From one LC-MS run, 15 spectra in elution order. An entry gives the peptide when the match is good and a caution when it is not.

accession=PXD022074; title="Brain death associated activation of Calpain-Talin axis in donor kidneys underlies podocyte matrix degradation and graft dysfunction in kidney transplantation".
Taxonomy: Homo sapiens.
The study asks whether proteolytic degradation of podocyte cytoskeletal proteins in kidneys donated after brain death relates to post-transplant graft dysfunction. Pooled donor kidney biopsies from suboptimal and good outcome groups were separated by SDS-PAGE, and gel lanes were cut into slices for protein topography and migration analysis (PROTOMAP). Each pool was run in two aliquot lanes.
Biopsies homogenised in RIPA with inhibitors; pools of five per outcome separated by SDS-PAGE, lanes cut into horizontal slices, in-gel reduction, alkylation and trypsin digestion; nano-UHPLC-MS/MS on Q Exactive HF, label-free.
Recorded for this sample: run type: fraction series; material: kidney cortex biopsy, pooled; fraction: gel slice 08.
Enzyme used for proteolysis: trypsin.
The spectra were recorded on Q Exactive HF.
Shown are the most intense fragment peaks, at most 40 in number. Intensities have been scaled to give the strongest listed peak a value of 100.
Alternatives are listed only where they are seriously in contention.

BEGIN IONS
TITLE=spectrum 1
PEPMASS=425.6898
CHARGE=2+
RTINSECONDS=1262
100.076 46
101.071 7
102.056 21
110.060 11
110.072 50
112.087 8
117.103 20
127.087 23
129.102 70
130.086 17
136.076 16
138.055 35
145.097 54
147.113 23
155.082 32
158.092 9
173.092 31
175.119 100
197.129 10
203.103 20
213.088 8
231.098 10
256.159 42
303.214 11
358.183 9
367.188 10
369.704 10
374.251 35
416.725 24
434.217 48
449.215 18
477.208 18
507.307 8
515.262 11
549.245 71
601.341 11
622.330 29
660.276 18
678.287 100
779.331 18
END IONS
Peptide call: ATEDQMR
Certainty: 0.99
Peak identities:
ion	m/z
y5	678.287
y1	175.119
y4	549.245
a2	145.097
y3	434.217
b2-18	155.082
b2	173.092
imm. E	102.056
internal-TE-28	203.103
y5-18	660.276
y6	779.331
internal-TE	231.098
y1-17	158.092
internal-TE-18	213.088
imm. R-17	112.087
imm. Q	101.071

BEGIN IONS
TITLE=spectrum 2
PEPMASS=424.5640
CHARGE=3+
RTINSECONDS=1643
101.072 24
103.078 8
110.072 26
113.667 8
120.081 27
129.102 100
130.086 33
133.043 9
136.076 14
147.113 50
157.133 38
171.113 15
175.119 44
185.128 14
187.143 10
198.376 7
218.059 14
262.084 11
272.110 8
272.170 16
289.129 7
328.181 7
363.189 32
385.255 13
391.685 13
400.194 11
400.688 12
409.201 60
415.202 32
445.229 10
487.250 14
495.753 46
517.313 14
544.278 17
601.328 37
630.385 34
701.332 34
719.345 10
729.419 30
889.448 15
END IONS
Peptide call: LAPTC(+57.02)KSELPR
Certainty: 0.99
Peak identities:
ion	m/z
y8^2+	495.753
y1	175.119
a2	157.133
y5	601.328
y9^3+	363.189
y6	729.419
y9^2+	544.278
y2	272.170
y7	889.448
b2	185.128
y3	385.255
y7^2+	445.229
imm. C(cam)	133.043

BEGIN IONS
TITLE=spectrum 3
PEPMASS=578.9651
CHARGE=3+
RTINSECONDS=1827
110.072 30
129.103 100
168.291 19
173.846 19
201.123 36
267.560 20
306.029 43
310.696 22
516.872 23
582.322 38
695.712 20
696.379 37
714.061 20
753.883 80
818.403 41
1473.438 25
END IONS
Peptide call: VEDVEALDRKGYNAR
Certainty: 0.90
Peak identities:
ion	m/z
y13^2+	753.883
y14^2+	818.403
y10^2+	582.322
y12^2+	696.379
a2	201.123

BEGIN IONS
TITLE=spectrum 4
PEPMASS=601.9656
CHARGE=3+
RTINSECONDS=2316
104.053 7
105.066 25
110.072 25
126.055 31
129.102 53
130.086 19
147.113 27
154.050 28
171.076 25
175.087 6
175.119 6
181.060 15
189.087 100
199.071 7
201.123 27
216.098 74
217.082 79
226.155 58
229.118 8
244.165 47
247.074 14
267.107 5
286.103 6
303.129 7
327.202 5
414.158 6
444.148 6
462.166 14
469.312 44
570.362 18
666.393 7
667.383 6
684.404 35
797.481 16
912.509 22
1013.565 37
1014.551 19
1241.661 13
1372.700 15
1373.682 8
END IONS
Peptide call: SESQMDITDINTPKPK
Certainty: 0.99
Peak identities:
ion	m/z
a2	189.087
b2	217.082
internal-SQ	216.098
y2-18	226.155
y1-18	129.102
y2	244.165
y4	469.312
y9	1013.565
y6	684.404
y1	147.113
internal-DI-28	201.123
y8	912.509
y1-17	130.086
y5	570.362
y7	797.481
y12	1372.700
internal-SQMD	462.166
internal-MD	247.074
y11	1241.661
internal-DI	229.118
y6-18	666.393
b2-18	199.071
imm. M	104.053
y6-17	667.383
b3-18	286.103
b4-18	414.158
internal-TPK	327.202

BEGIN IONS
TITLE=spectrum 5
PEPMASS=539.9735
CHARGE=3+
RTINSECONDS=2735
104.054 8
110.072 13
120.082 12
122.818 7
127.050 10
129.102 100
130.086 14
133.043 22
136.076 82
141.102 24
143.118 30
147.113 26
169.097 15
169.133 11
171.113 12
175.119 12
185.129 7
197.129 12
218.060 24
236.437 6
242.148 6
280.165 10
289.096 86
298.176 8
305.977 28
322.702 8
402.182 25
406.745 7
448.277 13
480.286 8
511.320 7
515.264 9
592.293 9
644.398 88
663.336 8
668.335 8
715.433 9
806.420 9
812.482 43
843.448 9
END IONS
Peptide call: C(+57.02)GALLKYPAPVTSLK
Certainty: 0.99
Peak identities:
ion	m/z
y1-18	129.102
y6	644.398
b3	289.096
imm. Y	136.076
y8	812.482
y1	147.113
b4	402.182
b2	218.060
internal-PA-28	141.102
a1	133.043
internal-PA	169.097
y1-17	130.086
y4	448.277
internal-PV	197.129
internal-PV-28	169.133
internal-PVT-18	280.165
b7	806.420
b5	515.264
y7	715.433
internal-PVT	298.176
y6^2+	322.702
y8^2+	406.745
internal-AL	185.129
internal-GAL	242.148

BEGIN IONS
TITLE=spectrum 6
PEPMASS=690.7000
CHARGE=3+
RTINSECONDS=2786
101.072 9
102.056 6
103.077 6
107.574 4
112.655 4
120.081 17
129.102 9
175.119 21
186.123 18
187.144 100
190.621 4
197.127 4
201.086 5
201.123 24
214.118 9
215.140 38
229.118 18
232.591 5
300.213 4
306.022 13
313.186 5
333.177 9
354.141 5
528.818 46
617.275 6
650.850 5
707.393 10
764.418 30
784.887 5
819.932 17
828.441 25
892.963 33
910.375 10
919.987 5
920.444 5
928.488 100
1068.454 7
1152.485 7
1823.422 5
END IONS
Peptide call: TLAEQNLEDTRQQLLAAR
Certainty: 0.90
Peak identities:
ion	m/z
a2	187.144
y16^2+	928.488
y9^2+	528.818
b2	215.140
y15^2+	892.963
y13^2+	764.418
y14^2+	828.441
y1	175.119
y14-17^2+	819.932
y12^2+	707.393
imm. Q	101.072
imm. E	102.056
y16-17^2+	919.987
y11^2+	650.850
internal-AE	201.086
b2-18	197.127

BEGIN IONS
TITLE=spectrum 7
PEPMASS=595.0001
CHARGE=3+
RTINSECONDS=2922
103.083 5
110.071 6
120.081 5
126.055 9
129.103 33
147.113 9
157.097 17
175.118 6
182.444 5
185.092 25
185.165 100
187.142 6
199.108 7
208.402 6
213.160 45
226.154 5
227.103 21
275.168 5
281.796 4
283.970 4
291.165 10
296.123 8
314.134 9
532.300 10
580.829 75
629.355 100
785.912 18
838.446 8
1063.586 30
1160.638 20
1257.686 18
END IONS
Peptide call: LVSPEPPPKGFLVMGSK
Certainty: 0.90
Peak identities:
ion	m/z
a2	185.165
y12^2+	629.355
y11^2+	580.829
b2	213.160
y1-18	129.103
y10	1063.586
internal-SP	185.092
internal-PE	227.103
y11	1160.638
y15^2+	785.912
y12	1257.686
internal-SP-28	157.097
y3	291.165
y10^2+	532.300
internal-SPE	314.134
y1	147.113
internal-SPE-18	296.123
y8	838.446
internal-PE-28	199.108
imm. F	120.081
internal-PK	226.154

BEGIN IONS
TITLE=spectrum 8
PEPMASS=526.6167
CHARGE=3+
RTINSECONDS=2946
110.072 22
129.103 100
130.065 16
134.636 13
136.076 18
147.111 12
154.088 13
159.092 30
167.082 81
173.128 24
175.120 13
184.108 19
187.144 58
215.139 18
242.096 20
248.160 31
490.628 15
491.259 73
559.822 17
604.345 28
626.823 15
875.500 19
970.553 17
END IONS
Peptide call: QMSIDKGTLIGWTK
Certainty: 0.90
Peak identities:
ion	m/z
y1-18	129.103
y4	491.259
y2	248.160
imm. W	159.092
y5	604.345
b2-18	242.096
y8	875.500
y10^2+	559.822
y1	147.111

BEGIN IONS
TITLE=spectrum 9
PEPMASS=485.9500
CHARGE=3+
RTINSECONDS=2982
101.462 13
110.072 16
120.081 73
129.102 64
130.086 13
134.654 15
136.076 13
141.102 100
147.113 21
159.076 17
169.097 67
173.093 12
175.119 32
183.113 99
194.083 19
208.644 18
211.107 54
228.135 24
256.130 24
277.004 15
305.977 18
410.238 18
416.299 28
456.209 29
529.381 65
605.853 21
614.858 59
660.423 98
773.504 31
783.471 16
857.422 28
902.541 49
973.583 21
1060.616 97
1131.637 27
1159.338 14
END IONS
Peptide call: LNPASAEIMLLRK
Certainty: 0.99
Peak identities:
ion	m/z
internal-PA-28	141.102
y5	660.423
y9	1060.616
internal-PA	169.097
y4	529.381
y1-18	129.102
y11^2+	614.858
b2-17	211.107
y7	902.541
y6	773.504
internal-PASAE	456.209
y3	416.299
y10	1131.637
internal-PAS	256.130
b2	228.135
y11-18^2+	605.853
y8	973.583
y1	147.113
y11^3+	410.238
internal-AS	159.076
y1-17	130.086

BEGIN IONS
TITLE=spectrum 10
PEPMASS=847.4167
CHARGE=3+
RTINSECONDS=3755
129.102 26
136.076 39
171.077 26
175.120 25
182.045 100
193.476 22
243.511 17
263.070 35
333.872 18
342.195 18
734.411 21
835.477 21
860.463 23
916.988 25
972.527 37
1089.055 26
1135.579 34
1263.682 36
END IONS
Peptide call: DM(+15.99)TSEQLDDILKYHTEIVFAR
Certainty: 0.99
Peak identities:
ion	m/z
imm. Y	136.076
y8	972.527
y10	1263.682
b2	263.070
y9	1135.579
y18^2+	1089.055
y1	175.120
y15^2+	916.988
y14^2+	860.463
y6	734.411
y7	835.477

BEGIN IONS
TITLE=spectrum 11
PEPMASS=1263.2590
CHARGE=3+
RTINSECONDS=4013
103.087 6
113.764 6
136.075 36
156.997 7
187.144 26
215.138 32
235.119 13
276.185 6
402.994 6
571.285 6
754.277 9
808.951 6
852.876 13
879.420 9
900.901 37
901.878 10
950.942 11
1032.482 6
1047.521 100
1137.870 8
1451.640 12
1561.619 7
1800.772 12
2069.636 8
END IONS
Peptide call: TLYPLM(+15.99)NVDDLYGTLYVPHDGTMDPAGTC(+57.02)TTLAR
Certainty: 0.60
Peak identities:
ion	m/z
y10	1047.521
y17^2+	900.901
imm. Y	136.075
b2	215.138
a2	187.144
internal-PH	235.119
y14	1451.640
y17	1800.772
y8	879.420
internal-PLM(+15.99)NV	571.285

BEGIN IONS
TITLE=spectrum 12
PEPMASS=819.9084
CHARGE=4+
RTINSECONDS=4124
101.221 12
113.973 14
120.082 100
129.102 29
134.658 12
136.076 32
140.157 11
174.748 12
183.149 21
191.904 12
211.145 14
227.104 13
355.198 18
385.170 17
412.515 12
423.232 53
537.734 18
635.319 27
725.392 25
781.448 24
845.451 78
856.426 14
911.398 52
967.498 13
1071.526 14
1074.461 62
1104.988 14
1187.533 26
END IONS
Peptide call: TGWHATEQYLIEPEKIQEMFPLLNM(+15.99)NK
Certainty: 0.60
Peak identities:
ion	m/z
imm. F	120.082
y7	845.451
b9	1074.461
y7^2+	423.232
b8	911.398
imm. Y	136.076
y1-18	129.102
y5	635.319
b10	1187.533
internal-PL-28	183.149
internal-PEK	355.198
b9^2+	537.734
internal-PL	211.145

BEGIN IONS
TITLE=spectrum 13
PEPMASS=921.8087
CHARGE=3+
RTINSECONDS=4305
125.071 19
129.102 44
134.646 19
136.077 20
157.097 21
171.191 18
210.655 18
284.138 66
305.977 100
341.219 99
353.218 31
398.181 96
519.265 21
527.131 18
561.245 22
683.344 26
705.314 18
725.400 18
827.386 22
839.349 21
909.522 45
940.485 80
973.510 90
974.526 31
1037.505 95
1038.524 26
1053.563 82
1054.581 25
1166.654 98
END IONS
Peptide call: KEPVGVC(+57.02)GIIIPWNYPLM(+15.99)M(+15.99)LSWK
Certainty: 0.90
Peak identities:
ion	m/z
b11	1166.654
internal-PWN	398.181
y8	1037.505
y8-64	973.510
b10	1053.563
b9	940.485
y1-18	129.102
internal-PVGV	353.218
internal-PWNY	561.245
y6	827.386
y8^2+	519.265
imm. Y	136.077
b13^2+	725.400

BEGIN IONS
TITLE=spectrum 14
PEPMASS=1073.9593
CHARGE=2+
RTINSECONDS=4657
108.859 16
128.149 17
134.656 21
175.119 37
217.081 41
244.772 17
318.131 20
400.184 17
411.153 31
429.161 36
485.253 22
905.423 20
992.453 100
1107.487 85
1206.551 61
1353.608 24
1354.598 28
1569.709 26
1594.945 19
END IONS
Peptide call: ETDTMDTFVDSAWYYFR
Certainty: 0.99
Peak identities:
ion	m/z
y7	992.453
y8	1107.487
y9	1206.551
internal-TD	217.081
y1	175.119
b4-18	429.161
y12	1569.709
y10	1353.608
y3	485.253
y6	905.423
a3	318.131

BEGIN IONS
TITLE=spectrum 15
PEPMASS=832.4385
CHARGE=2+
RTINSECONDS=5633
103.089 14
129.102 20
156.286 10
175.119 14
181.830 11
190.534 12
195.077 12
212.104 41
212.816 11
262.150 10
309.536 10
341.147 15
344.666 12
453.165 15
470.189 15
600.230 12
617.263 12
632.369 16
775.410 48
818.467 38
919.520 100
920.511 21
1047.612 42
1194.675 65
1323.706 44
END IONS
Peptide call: NPEEFKTSVSLAVSR
Certainty: 0.99
Peak identities:
ion	m/z
y9	919.520
y11	1194.675
y14^2+	775.410
y12	1323.706
y10	1047.612
b2	212.104
y8	818.467
y6	632.369
b3	341.147
b4-17	453.165
b4	470.189
y1	175.119
b2-17	195.077
b5	617.263
b5-17	600.230
y2	262.150